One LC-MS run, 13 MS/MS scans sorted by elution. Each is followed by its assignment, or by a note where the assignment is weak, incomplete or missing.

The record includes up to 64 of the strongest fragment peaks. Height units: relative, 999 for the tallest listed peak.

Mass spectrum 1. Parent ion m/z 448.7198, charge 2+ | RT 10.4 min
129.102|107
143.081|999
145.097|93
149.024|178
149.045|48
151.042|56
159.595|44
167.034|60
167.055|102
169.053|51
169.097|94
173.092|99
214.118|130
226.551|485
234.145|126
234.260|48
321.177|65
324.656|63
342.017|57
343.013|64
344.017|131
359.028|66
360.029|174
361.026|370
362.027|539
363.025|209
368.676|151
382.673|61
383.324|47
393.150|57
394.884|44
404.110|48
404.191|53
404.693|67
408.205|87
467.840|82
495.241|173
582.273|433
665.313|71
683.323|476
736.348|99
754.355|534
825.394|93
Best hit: AAATSSSSSK
Certainty: high, 99%
Other possibilities: -
Share of listed intensity explained: 54%
Cleavages seen: 8 of 9
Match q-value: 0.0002
Order taken from the database: S9-K10
Marked peaks: 234.145 (y2), 321.177 (y3), 408.205 (y4), 495.241 (y5), 582.273 (y6), 683.323 (y7), 754.355 (y8), 825.394 (y9), 143.081 (b2), 214.118 (b3), 129.102 (y1-H2O), 665.313 (y7-H2O), 736.348 (y8-H2O), 368.676 (y8-H2O++), 404.191 (y9-H2O++), 145.097 (AT-CO internal), 173.092 (AT internal)

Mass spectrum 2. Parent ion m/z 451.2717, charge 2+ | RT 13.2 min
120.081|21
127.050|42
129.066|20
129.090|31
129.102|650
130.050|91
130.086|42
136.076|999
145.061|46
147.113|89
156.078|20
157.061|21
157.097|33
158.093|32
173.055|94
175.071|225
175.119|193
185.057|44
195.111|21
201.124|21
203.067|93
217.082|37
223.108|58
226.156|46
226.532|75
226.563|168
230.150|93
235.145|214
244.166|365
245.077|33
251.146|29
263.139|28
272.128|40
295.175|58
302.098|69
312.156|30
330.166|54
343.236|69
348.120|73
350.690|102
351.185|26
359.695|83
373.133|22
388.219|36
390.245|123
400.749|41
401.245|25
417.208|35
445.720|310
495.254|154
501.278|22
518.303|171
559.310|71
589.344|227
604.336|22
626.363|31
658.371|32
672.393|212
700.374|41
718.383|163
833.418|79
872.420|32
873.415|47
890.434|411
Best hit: TKLSEVPK
Certainty: fairly high, 90%
Other possibilities: -
Share of listed intensity explained: 25%
Cleavages seen: 6 of 7
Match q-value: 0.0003
Order taken from the database: S4-E5
Marked peaks: 147.113 (y1), 244.166 (y2), 672.393 (y6), 400.749 (y7++), 230.150 (b2), 343.236 (b3), 559.310 (b5), 658.371 (b6), 129.102 (y1-H2O), 130.086 (y1-NH3), 226.156 (y2-H2O)

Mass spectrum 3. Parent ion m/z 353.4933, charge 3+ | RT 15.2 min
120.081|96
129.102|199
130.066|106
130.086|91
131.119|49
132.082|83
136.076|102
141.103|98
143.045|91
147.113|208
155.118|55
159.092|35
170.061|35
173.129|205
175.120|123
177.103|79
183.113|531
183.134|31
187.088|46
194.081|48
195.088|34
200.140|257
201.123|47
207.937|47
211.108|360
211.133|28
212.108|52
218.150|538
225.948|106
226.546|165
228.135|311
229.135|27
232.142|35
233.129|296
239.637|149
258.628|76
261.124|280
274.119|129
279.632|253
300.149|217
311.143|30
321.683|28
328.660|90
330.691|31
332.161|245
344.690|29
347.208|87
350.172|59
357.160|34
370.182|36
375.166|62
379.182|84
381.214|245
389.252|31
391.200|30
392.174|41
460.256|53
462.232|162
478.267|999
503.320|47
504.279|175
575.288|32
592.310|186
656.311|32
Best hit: DWTGHDTAR
Certainty: fairly high, 90%
Other possibilities: -
Share of listed intensity explained: 12%
Cleavages seen: 6 of 8
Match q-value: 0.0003
Order taken from the database: D1-W2, T7-A8
Marked peaks: 175.120 (y1), 347.208 (y3), 462.232 (y4), 300.149 (y5++), 656.311 (y6), 328.660 (y6++), 379.182 (y7++), 370.182 (y7-H2O++), 274.119 (a2), 375.166 (a3), 159.092 (immonium W)

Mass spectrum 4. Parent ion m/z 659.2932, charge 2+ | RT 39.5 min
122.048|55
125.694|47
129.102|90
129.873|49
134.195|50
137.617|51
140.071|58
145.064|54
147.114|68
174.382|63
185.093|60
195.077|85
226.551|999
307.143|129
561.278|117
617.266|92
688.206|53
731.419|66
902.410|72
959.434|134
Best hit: ETGAGGVEYFC[Carbamidomethyl]K
Certainty: fairly high, 90%
Other possibilities: -
Share of listed intensity explained: 24%
Cleavages seen: 5 of 11
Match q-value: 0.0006
Order taken from the database: E1-A4, G6-E8, Y9-F10
Marked peaks: 147.114 (y1), 307.143 (y2), 617.266 (y4), 902.410 (y7), 959.434 (y8), 129.102 (y1-H2O)

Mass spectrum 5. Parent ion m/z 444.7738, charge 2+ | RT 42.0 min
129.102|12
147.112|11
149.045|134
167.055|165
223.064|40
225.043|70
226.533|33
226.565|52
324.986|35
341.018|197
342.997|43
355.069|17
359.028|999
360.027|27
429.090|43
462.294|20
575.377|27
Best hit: EAILTTLK
Certainty: fairly high, 90%
Other possibilities: -
Share of listed intensity explained: 4%
Cleavages seen: 3 of 7
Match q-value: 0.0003
Order taken from the database: E1-I3, T5-L7
Marked peaks: 147.112 (y1), 462.294 (y4), 575.377 (y5), 129.102 (y1-H2O)

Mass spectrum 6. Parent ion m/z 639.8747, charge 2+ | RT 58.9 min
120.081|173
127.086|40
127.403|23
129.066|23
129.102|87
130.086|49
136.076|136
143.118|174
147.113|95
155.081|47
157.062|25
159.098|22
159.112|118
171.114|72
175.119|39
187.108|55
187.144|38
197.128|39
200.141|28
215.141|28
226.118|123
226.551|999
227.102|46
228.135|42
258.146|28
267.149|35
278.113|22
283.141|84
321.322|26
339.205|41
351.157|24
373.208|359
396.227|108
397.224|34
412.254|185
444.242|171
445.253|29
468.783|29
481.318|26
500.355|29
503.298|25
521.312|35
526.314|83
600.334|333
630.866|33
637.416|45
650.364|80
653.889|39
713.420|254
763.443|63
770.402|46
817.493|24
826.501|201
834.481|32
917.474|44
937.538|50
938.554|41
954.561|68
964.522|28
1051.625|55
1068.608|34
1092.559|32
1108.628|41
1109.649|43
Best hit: GLGPQLIGVAPEK
Certainty: high, 99%
Other possibilities: -
Share of listed intensity explained: 49%
Cleavages seen: 9 of 12
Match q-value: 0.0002
Order taken from the database: G1-L2, G8-V9, P11-E12
Marked peaks: 147.113 (y1), 373.208 (y3), 444.242 (y4), 600.334 (y6), 713.420 (y7), 826.501 (y8), 954.561 (y9), 1051.625 (y10), 526.314 (y10++), 1108.628 (y11), 171.114 (b2), 228.135 (b3), 129.102 (y1-H2O), 130.086 (y1-NH3), 258.146 (y2-H2O), 937.538 (y9-NH3), 468.783 (y9-H2O++), 817.493 (b9-H2O), 143.118 (a2), 200.141 (a3), 630.866 (prec-H2O++), 283.141 (GPQ internal), 339.205 (PQL internal), 396.227 (LGPQ internal), 412.254 (QLIG internal)

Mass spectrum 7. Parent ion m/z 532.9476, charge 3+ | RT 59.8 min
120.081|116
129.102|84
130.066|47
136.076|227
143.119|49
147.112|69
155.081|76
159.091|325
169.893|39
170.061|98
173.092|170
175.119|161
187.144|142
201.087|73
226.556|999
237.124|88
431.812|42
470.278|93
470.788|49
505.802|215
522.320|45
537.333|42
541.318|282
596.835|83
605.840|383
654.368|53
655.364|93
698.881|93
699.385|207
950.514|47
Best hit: AEWEAAGPLPRPFR
Certainty: fairly high, 90%
Other possibilities: -
Share of listed intensity explained: 48%
Cleavages seen: 6 of 13
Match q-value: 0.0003
Order taken from the database: A1-E2, G7-F13
Marked peaks: 175.119 (y1), 470.278 (y8++), 505.802 (y9++), 541.318 (y10++), 605.840 (y11++), 698.881 (y12++), 201.087 (b2), 655.364 (y5-NH3), 596.835 (y11-H2O++), 173.092 (a2), 155.081 (GP internal), 120.081 (immonium F), 159.091 (immonium W)

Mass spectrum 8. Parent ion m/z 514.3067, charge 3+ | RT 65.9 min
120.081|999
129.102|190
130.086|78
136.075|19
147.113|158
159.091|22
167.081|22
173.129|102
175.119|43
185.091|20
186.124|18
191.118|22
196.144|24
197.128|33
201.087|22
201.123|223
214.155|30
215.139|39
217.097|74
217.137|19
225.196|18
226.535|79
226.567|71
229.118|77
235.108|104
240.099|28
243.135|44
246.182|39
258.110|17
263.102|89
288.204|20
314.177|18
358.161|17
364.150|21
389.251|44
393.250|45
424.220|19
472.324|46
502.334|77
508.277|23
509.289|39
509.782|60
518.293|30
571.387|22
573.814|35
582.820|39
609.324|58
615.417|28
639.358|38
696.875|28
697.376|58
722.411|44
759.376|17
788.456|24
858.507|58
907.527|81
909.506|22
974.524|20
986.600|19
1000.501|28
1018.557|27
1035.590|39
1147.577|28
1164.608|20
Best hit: QLAELKNELLTLR
Certainty: fairly high, 90%
Other possibilities: -
Share of listed intensity explained: 9%
Cleavages seen: 7 of 12
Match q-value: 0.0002
Order taken from the database: Q1-L5, N7-E8
Marked peaks: 175.119 (y1), 288.204 (y2), 389.251 (y3), 502.334 (y4), 615.417 (y5), 858.507 (y7), 986.600 (y8), 186.124 (y3-H2O++), 424.220 (b4-H2O), 214.155 (a2)
Further peaks fit a co-eluting peptide: FDLEQGKITDFVK (3+, m/z 513.94): 147.113 (y1), 246.182 (y2), 263.102 (b2), 393.250 (y3), 508.277 (y4), 609.324 (y5), 722.411 (y6), 907.527 (y8), 1035.590 (y9)

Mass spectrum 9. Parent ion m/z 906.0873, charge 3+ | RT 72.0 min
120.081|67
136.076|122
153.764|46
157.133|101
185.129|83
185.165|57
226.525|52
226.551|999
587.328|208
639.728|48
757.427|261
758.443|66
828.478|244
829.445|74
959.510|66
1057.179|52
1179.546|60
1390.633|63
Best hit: ALADYRENM[Oxidation]VFSDNDMAGIGNIAGR
Certainty: fairly high, 90%
Other possibilities: -
Share of listed intensity explained: 48%
Cleavages seen: 7 of 24
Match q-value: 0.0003
Order taken from the database: A1-L2, A3-V10, S12-D15, G18-I19, G20-R25
Marked peaks: 587.328 (y6), 757.427 (y8), 828.478 (y9), 959.510 (y10), 1390.633 (y14), 185.129 (b2), 1179.546 (b10), 157.133 (a2), 120.081 (immonium F), 136.076 (immonium Y)

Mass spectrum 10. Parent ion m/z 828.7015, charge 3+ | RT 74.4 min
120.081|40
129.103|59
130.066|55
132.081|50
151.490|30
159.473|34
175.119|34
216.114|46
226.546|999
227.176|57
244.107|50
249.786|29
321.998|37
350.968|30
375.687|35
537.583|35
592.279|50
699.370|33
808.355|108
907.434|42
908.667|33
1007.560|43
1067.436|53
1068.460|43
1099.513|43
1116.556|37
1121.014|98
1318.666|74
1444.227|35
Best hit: GWSFNRPDSIEQC[Carbamidomethyl]VSEGWSDK
Certainty: fairly high, 90%
Other possibilities: -
Share of listed intensity explained: 24%
Cleavages seen: 5 of 20
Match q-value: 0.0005
Order taken from the database: G1-W2, S3-Q12, C13-V14, S15-E16, G17-W18, S19-K21
Marked peaks: 592.279 (y5), 808.355 (y7), 1067.436 (y9), 1121.014 (y19++), 244.107 (b2), 1068.460 (b18++), 129.103 (y1-H2O), 216.114 (a2), 120.081 (immonium F)

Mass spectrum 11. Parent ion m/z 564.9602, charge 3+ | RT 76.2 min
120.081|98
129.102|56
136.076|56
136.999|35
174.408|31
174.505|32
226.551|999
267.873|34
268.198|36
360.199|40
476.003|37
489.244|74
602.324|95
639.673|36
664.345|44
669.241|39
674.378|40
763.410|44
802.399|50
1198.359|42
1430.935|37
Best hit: ANIHDIVQEAIENAR
Certainty: fairly high, 90%
Other possibilities: -
Share of listed intensity explained: 18%
Cleavages seen: 6 of 14
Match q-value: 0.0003
Order taken from the database: A1-I6, E9-A10, N13-R15
Marked peaks: 360.199 (y3), 489.244 (y4), 602.324 (y5), 802.399 (y7), 664.345 (b6), 763.410 (b7)

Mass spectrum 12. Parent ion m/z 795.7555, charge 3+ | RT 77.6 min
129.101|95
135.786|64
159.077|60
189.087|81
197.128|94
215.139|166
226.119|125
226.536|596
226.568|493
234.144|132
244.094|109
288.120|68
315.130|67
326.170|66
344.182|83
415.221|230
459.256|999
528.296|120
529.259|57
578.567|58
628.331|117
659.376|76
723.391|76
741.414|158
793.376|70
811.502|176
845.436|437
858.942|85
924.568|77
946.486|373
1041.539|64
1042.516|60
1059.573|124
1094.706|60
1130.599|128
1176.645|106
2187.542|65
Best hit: LTEAINVSIDQAALTGESLPQSK
Certainty: high, 99%
Other possibilities: -
Share of listed intensity explained: 62%
Cleavages seen: 12 of 22
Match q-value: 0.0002
Order taken from the database: L1-T2, N6-V7, S8-A12, G16-E17, S18-L19, P20-Q21, S22-K23
Marked peaks: 234.144 (y2), 459.256 (y4), 659.376 (y6), 845.436 (y8), 946.486 (y9), 1059.573 (y10), 1130.599 (y11), 215.139 (b2), 344.182 (b3), 415.221 (b4), 528.296 (b5), 741.414 (b7), 129.101 (y1-H2O), 197.128 (b2-H2O), 326.170 (b3-H2O), 159.077 (TG internal), 226.119 (PQ internal), 244.094 (DQ internal), 288.120 (TGE internal), 315.130 (DQA internal)

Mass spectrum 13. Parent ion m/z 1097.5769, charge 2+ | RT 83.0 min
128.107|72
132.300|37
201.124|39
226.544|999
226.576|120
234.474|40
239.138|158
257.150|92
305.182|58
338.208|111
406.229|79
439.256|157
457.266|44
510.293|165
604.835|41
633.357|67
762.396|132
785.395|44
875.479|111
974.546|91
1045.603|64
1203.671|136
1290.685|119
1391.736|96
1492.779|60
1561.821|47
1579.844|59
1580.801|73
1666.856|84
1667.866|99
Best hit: SLQKAM[Oxidation]SLM[Oxidation]SVDEVIAQAKL
Certainty: low, 60%
Other possibilities: something unlisted, low, 40%
Marked peaks: 1666.856 (y15), 201.124 (b2), 762.396 (b7), 875.479 (b8), 1667.866 (y15 isotope)

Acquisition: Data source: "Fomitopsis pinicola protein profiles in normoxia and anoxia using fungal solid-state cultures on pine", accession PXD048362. Sample organism: Fomitopsis pinicola. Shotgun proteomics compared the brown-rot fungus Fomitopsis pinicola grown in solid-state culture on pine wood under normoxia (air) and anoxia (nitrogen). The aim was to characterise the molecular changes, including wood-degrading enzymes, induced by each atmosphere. Digest: trypsin. MS/MS acquired on Orbitrap Exploris 480.